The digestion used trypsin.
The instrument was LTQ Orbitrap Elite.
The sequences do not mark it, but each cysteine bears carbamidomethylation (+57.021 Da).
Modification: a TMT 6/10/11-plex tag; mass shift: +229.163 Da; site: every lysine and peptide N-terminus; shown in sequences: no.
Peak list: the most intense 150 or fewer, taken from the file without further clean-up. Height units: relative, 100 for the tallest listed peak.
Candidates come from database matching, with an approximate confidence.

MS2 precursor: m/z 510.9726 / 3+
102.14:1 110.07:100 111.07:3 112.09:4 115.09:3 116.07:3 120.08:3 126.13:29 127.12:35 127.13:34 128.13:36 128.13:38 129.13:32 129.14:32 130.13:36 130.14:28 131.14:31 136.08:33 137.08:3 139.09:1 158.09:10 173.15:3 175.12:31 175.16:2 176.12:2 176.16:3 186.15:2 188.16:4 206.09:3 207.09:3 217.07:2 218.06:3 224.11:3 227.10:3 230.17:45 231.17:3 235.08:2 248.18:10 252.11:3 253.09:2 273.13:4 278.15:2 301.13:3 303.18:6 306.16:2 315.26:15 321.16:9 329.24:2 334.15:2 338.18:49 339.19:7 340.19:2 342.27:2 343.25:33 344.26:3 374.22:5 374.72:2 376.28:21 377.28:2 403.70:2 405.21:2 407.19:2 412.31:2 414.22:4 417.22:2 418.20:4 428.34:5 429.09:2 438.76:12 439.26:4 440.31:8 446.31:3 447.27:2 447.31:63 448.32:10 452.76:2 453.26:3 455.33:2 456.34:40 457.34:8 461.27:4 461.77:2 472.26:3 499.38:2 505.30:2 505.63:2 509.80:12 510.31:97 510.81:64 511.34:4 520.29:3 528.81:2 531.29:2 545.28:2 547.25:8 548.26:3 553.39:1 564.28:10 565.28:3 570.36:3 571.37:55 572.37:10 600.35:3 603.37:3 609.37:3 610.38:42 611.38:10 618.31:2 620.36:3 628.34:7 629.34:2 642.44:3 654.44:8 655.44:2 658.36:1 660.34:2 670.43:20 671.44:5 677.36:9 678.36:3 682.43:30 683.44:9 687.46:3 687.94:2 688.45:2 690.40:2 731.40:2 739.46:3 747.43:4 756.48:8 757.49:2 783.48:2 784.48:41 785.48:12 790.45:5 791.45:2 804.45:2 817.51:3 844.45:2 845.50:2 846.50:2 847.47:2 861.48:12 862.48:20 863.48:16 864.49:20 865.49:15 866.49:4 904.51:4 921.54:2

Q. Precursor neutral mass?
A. Using (m/z − 1.00728) × 3, the mass is 1529.896 Da.

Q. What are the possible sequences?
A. LIDVNHYAK, 0.99

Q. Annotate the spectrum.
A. H immonium (110.07); y2 (447.31); b3 (571.37); tag ion (230.17); y3 (610.38); b5 (784.48); b2 (456.34); tag reporter (128.13); tag reporter (130.13); tag reporter (128.13); tag reporter (127.12); tag reporter (127.13); b1 (343.25); Y immonium (136.08); tag reporter (129.13); tag reporter (129.14); tag reporter (131.14); tag reporter (126.13); tag reporter (130.14); y1 (376.28); b4 (670.43); a1 (315.26); y5 (861.48); b5 iso1 (785.48); b3 iso1 (572.37); y2 iso1 (448.32); y3 iso1 (611.38); b2 iso1 (457.34); a5 (756.48); y4^2 (374.22); b4 iso1 (671.44); a2 (428.34); y4 (747.43); int HY-CO (273.13); b6^2 (461.27); b6-NH3 (904.51); b1 iso1 (344.26); y6-NH3^2 (472.26); Y immonium iso1 (137.08); a4 (642.44); tag ion iso1 (231.17); H immonium iso1 (111.07); int NH (252.11); int HY (301.13); int NH-CO (224.11); b6-NH3^2 iso1 (453.26); b6-NH3^2 (452.76); y5-NH3 (844.45); y1 iso1 (377.28); a5 iso1 (757.49); b6 (921.54); b6^2 iso1 (461.77); precursor-NH3^3 iso1 (505.63); precursor-NH3^3 (505.30); y4^2 iso1 (374.72)